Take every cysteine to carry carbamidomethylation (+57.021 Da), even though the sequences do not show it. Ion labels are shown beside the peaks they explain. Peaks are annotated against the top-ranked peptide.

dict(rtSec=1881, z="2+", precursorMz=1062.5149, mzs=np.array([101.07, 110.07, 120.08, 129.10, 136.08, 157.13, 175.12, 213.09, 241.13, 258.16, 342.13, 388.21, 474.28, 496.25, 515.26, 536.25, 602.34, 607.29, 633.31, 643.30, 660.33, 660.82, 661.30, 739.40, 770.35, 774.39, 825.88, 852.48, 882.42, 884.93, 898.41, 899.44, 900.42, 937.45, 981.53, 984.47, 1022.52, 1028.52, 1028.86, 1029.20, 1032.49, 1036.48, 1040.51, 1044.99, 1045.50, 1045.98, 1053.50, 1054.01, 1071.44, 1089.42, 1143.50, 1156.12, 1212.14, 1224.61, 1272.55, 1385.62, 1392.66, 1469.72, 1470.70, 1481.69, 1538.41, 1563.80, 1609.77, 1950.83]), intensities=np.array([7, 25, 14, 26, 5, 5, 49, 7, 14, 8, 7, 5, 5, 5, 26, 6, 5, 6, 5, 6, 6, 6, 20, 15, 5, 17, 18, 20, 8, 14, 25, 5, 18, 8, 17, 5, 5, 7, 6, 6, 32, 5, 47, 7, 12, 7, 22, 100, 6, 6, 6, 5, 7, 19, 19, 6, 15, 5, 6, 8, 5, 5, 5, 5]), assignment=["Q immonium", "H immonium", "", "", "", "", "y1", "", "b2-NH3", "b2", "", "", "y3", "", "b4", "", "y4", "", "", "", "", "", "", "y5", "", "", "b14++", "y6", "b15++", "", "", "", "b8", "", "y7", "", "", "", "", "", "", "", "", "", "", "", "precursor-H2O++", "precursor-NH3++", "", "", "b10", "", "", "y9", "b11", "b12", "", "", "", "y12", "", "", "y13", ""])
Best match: TRQEQGAENEELHQLWR
Confidence: 99%
Precursor error: +0.4 ppm
Explained intensity: 51%
Stretches of unproven order: T1-R2, Q3-E4, G6-E8, N9-E10

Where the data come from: Taxon: Homo sapiens. Cells lysed in 8 M urea with iodoacetamide, sequential Lys-C/trypsin in-solution digestion, C18 Sep-Pak cleanup, 24 reversed-phase peptide fractions, LC-MS/MS on Q Exactive, Mascot search against Swiss-Prot. Precursors were fragmented using HCD.